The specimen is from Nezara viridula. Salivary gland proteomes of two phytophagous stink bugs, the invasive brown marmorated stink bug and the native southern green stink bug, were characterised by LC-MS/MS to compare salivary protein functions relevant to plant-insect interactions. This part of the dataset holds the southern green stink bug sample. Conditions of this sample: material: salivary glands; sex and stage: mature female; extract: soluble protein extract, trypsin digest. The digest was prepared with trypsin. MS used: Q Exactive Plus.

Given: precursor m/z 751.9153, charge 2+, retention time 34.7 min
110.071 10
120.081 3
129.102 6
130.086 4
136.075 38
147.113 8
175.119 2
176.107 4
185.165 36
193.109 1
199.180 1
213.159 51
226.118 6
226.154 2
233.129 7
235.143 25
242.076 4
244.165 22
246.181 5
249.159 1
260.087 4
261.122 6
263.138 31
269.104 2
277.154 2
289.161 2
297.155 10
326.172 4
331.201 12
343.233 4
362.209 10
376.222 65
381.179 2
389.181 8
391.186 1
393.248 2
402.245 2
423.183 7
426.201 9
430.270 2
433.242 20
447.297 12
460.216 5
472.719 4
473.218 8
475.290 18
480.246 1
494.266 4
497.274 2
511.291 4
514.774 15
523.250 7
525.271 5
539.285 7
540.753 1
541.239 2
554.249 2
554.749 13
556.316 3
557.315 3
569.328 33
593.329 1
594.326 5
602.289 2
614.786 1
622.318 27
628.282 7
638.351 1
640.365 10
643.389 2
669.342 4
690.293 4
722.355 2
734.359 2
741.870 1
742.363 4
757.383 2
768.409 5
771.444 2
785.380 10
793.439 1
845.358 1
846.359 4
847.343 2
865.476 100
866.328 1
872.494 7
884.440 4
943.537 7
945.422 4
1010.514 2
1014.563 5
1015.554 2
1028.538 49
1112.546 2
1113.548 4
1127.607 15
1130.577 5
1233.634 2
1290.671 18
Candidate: IVYVYPQAPEVPK 99%
Elemental formula: C73H111N15O19
Theoretical neutral mass: 1501.8181 Da
Explained intensity: 75%
Bonds covered: 9 of 12
Protein: Neuropeptide (NEZAVI_LOCUS11616, A0A9P0MS26)
Position in protein: 43-55
Organism: Nezara viridula
Ion assignments: 129.102 [y1-H2O] | 130.086 [y1-NH3] | 136.075 [Imm-Y] | 147.113 [y1] | 185.165 [a2] | 213.159 [b2] | 226.118 [internal-PQ] | 226.154 [y2-H2O] | 233.129 [internal-YP-CO] | 235.143 [internal-VY-CO] | 244.165 [y2] | 261.122 [internal-YP] | 263.138 [internal-VY] | 297.155 [internal-PQA] | 326.172 [internal-PEV] | 343.233 [y3] | 362.209 [internal-VYV] | 376.222 [b3] | 389.181 [internal-YPQ] | 426.201 [internal-YVY] | 433.242 [y8 2+] | 447.297 [a4] | 460.216 [internal-YPQA] | 475.290 [b4] | 514.774 [y9 2+] | 523.250 [internal-PQAPE] | 525.271 [internal-VYVY] | 569.328 [y5] | 622.318 [internal-PQAPEV] | 638.351 [b5] | 640.365 [y6] | 865.476 [y8] | 1028.538 [y9] | 1127.607 [y10] | 1290.671 [y11]